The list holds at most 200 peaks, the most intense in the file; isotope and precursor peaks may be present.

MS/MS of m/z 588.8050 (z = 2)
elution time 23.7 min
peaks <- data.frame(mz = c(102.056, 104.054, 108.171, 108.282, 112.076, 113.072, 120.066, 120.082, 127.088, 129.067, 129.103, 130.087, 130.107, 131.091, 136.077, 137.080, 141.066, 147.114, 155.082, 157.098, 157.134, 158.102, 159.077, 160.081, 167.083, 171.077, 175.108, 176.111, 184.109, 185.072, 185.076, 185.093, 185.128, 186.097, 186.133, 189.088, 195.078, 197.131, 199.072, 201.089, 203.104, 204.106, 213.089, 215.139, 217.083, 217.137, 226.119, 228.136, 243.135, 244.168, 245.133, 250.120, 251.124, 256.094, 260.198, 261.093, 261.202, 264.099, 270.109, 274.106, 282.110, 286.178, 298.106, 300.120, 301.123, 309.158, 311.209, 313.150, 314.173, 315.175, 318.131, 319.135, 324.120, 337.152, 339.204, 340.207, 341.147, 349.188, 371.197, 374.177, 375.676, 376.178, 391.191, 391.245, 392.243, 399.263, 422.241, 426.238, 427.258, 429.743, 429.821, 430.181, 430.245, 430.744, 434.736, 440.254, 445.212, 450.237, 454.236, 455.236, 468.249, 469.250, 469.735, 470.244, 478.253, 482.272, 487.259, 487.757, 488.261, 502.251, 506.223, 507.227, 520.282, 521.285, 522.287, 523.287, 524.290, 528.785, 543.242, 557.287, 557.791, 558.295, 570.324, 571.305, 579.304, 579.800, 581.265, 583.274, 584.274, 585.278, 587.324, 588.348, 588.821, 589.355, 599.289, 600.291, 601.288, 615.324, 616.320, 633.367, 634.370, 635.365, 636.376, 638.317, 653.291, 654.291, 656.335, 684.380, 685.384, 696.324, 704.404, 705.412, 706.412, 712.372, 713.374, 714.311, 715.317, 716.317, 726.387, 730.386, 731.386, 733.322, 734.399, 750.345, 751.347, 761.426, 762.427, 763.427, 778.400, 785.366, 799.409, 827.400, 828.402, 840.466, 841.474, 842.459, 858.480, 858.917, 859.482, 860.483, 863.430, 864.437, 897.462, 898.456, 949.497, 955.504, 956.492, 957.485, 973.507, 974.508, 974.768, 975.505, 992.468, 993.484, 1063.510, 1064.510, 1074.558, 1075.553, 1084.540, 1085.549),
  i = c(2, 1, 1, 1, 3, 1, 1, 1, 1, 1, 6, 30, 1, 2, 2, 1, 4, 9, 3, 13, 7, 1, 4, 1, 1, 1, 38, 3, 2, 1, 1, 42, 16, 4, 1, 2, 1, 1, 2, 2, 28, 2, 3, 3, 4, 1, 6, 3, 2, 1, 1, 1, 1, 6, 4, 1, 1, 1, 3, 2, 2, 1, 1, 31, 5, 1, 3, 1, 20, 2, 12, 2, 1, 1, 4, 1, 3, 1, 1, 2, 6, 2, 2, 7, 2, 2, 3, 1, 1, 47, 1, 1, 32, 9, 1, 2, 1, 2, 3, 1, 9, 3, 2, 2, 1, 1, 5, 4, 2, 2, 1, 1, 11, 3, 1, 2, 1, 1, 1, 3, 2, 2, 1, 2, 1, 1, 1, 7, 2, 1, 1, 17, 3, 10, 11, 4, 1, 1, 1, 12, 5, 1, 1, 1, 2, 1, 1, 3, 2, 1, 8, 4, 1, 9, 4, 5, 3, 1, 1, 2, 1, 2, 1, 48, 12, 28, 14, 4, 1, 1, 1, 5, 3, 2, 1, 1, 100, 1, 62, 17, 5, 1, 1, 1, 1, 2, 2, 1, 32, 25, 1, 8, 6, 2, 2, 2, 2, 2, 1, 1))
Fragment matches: y3 391.19, y4 506.22, y5 653.29, y6 750.35, y6(2+) 375.68, y7 863.43, y8 992.47, y9 1063.51, b2 185.13, b3 314.17, b4 427.26, y6-17 733.32, a2 157.13, a3 286.18, a4 399.26, precursor-18(2+) 579.80, immonium E 102.06, immonium F 120.08, b2+i 186.13, b3+i 315.18, y6(2+)+i 376.18, y4+i 507.23, y5+i 654.29, y6+i 751.35, y7+i 864.44, y9+i 1064.51
Sequence: LAEIPFDSER
Confidence in the match: 95%
Error: +11.2 ppm
Bond coverage: 7 of 9
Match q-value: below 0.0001
Protein: P-type Ca(2+) transporter (DEACI_0138, A0A8S0W547)
Protein's organism: Acididesulfobacillus acetoxydans
Likely co-fragmented peptide: TTDPGALEMLK (2+), giving y1 147.11, b2 203.10, y2 260.20, b3 318.13, y4 520.28, b6 543.24, y5 633.37, y6 704.40, y7 761.43, b8 785.37, y8 858.48, y9 973.51, y10 1074.56

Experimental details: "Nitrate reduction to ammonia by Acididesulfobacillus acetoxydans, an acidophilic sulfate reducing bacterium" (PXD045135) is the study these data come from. Organism: Acididesulfobacillus acetoxydans. The sample: strain: DSM 29876; material: cells; medium: anoxic basal medium with glycerol and yeast extract; time: mid-exponential phase; treatment: nitrate as electron acceptor (20 mM nitrate). Proteolysis was carried out with trypsin. Instrument and fragmentation method: Orbitrap Exploris 480, HCD.